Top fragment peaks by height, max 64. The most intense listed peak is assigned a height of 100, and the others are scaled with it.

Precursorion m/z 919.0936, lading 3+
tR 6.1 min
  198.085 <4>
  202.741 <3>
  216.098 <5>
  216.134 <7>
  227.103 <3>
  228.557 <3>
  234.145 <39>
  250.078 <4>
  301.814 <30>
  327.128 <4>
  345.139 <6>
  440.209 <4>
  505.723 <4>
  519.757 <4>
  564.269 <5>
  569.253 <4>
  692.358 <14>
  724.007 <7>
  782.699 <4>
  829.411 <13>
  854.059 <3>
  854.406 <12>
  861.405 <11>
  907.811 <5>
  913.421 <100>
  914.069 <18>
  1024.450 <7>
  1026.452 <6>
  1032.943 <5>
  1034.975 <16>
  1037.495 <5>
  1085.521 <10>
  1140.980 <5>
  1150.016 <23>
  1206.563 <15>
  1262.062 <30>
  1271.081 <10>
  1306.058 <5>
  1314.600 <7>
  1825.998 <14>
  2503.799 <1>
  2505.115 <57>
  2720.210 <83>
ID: QSEIETPDRYNEGQAHAHKNTDSK, probability 90%
PTMs: none
Monoisotopic mass: 2754.2594 Da
Mass error: -0.1 ppm
Intensity explained: 48%
Bonds covered: 7 of 23
Observed mass: 2754.259 Da
Residues whose order the peaks leave open: Q1-S2, I4-A15, H16-A17, N20-D22, S23-K24
Explained peaks: 198.085 [b(2)-18], 216.098 [b(2)], 216.134 [y(2)-18], 234.145 [y(2)], 327.128 [b(3)-18], 345.139 [b(3)], 440.209 [b(4)-18], 564.269 [y(5)], 569.253 [b(5)-18], 692.358 [y(6)], 829.411 [y(7)], 913.421 [precursor-17^3], 1037.495 [y(9)], 1262.062 [y(22)-17^2], 2505.115 [b(22)-17]

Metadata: The sample derives from Sordaria macrospora. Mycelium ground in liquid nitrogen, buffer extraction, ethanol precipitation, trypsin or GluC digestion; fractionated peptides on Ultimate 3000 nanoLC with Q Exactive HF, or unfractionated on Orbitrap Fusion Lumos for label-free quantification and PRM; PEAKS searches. The peptides result from digestion with trypsin.